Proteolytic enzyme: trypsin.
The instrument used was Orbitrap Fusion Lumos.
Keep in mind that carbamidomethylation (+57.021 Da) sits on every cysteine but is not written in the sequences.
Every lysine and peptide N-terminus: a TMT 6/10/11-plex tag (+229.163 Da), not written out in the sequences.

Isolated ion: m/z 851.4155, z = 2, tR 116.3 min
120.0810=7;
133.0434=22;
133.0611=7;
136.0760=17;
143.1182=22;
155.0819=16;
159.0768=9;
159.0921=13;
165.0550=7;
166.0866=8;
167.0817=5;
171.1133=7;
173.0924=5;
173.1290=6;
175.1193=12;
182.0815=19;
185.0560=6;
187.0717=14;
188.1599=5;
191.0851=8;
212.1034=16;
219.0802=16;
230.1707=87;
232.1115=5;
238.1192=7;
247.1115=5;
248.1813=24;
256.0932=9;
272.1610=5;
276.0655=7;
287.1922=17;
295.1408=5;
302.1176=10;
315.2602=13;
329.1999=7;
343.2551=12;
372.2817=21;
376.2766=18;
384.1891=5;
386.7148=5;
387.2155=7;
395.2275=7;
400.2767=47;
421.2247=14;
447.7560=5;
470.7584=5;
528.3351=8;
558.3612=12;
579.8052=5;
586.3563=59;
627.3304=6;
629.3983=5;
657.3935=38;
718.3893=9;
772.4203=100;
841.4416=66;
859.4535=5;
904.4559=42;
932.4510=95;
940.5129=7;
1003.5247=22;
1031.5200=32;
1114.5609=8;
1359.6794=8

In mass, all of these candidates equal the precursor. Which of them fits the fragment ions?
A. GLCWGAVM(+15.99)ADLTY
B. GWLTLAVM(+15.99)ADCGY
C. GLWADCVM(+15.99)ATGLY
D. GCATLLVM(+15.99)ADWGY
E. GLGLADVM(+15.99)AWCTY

C, GLWADCVM(+15.99)ATGLY. Matched b and y ions stand at 3 for A, 3 for B, 8 for C, 2 for D and 3 for E.

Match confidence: almost certain
Fragment matches: y1 +Y at 182.0815, b1 +G at 287.1922, b2 +L at 400.2767, b3 +W at 586.3563, b4 +A at 657.3935, b5 +D at 772.4203, b6 +C at 932.4510, b7 +V at 1031.5200, b8-CH4SO at 1114.5609, a2 at 372.2817, a3 at 558.3612, a4 at 629.3983, a6 at 904.4559, a7 at 1003.5247, int(GL-CO) at 143.1182, int(AT-H2O) at 155.0819, int(TG) at 159.0768, int(GL) at 171.1133, int(AT) at 173.0924, int(AD) at 187.0717, int(M(+15.99)A-CO) at 191.0851, int(M(+15.99)A) at 219.0802, int(VM(+15.99)) at 247.1115, int(TGL) at 272.1610, int(DC) at 276.0655, immonium C(cam) at 133.0434, immonium Y at 136.0760, immonium W at 159.0921, intact tag at 230.1707